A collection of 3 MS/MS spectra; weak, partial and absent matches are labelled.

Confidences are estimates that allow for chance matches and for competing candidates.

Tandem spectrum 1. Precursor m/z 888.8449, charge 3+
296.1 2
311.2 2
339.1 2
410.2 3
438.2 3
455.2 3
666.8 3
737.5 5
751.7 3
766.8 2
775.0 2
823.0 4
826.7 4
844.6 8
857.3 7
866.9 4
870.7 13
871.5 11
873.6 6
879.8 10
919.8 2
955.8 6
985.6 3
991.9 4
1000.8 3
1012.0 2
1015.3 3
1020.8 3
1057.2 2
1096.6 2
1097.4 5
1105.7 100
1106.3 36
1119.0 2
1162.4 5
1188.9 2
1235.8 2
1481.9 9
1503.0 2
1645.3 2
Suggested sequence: VGNALPLQNIPVGTVVHNIE(cam)LKPGK
Confidence: 0.15
Also possible: VGNALPLQNIPVGTVVH(cam)NIELKPGK - 0.10; VGNALPLQNIPVGTVVHNIELK(cam)PGK - 0.10
Assignments for the first candidate:
296.1 2 unknown
311.2 2 unknown
339.1 2 unknown
410.2 3 unknown
438.2 3 b5-17
455.2 3 b5
666.8 3 unknown
737.5 5 unknown
751.7 3 unknown
766.8 2 unknown
775.0 2 unknown
823.0 4 y15^2
826.7 4 unknown
844.6 8 unknown
857.3 7 unknown
866.9 4 unknown
870.7 13 y16-18^2
871.5 11 unknown
873.6 6 unknown
879.8 10 y16^2
919.8 2 unknown
955.8 6 y8
985.6 3 unknown
991.9 4 y18-18^2
1000.8 3 y18^2
1012.0 2 unknown
1015.3 3 unknown
1020.8 3 b10
1057.2 2 unknown
1096.6 2 unknown
1097.4 5 unknown
1105.7 100 y20^2
1106.3 36 unknown
1119.0 2 unknown
1162.4 5 y21^2
1188.9 2 unknown
1235.8 2 unknown
1481.9 9 unknown
1503.0 2 unknown
1645.3 2 unknown

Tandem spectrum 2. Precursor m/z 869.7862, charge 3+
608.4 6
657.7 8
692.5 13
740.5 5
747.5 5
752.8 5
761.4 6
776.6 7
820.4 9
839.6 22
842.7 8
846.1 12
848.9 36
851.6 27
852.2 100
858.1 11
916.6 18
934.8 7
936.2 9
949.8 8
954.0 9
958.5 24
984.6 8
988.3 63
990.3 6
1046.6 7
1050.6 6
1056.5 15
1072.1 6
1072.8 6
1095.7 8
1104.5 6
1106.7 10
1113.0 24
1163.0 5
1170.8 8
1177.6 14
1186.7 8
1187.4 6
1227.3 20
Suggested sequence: SGR(+10)DALEVFEEAINNIM(ox)PVLEVK(+8)
Confidence: 0.90
Also possible: none
Share of listed intensity explained: 25%
Assignments:
608.4 6 unknown
657.7 8 unknown
692.5 13 y6
740.5 5 unknown
747.5 5 y13^2
752.8 5 unknown
761.4 6 unknown
776.6 7 unknown
820.4 9 b8-18
839.6 22 y7
842.7 8 unknown
846.1 12 unknown
848.9 36 unknown
851.6 27 unknown
852.2 100 unknown
858.1 11 unknown
916.6 18 unknown
934.8 7 unknown
936.2 9 unknown
949.8 8 unknown
954.0 9 unknown
958.5 24 b17^2
984.6 8 unknown
988.3 63 unknown
990.3 6 unknown
1046.6 7 unknown
1050.6 6 unknown
1056.5 15 b19^2 or y18^2
1072.1 6 unknown
1072.8 6 unknown
1095.7 8 unknown
1104.5 6 unknown
1106.7 10 unknown
1113.0 24 b20^2
1163.0 5 unknown
1170.8 8 unknown
1177.6 14 b21^2
1186.7 8 unknown
1187.4 6 unknown
1227.3 20 b22^2

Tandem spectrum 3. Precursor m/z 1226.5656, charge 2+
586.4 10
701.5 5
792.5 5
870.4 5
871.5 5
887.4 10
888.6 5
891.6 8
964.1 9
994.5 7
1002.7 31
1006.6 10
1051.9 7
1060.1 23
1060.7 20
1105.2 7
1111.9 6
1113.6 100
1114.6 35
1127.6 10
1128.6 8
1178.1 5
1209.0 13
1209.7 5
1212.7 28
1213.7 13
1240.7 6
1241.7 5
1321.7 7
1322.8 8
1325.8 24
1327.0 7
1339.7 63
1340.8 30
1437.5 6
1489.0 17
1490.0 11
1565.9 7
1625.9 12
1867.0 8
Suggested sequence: WFN(deam)TNYHYIVPEWDNVEPK
Confidence: 0.60
Also possible: WFNTN(deam)YHYIVPEWDNVEPK - 0.35
Assignments for the first candidate:
586.4 10 y5
701.5 5 y6
792.5 5 unknown
870.4 5 y7-17
871.5 5 unknown
887.4 10 y7
888.6 5 y7+i
891.6 8 unknown
964.1 9 unknown
994.5 7 unknown
1002.7 31 y16^2
1006.6 10 unknown
1051.9 7 unknown
1060.1 23 y17^2
1060.7 20 unknown
1105.2 7 b17^2
1111.9 6 unknown
1113.6 100 y9
1114.6 35 y9+i
1127.6 10 b8
1128.6 8 b8+i
1178.1 5 unknown
1209.0 13 unknown
1209.7 5 unknown
1212.7 28 y10
1213.7 13 y10+i
1240.7 6 b9
1241.7 5 b9+i
1321.7 7 b10-18
1322.8 8 b10-17
1325.8 24 y11
1327.0 7 unknown
1339.7 63 b10
1340.8 30 b10+i
1437.5 6 unknown
1489.0 17 y12
1490.0 11 y12+i
1565.9 7 b12
1625.9 12 y13
1867.0 8 b14

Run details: Sample: Staphylococcus aureus subsp. aureus str. Newman. The proteins were cleaved with trypsin. Fragment m/z values are accurate only to about 0.5.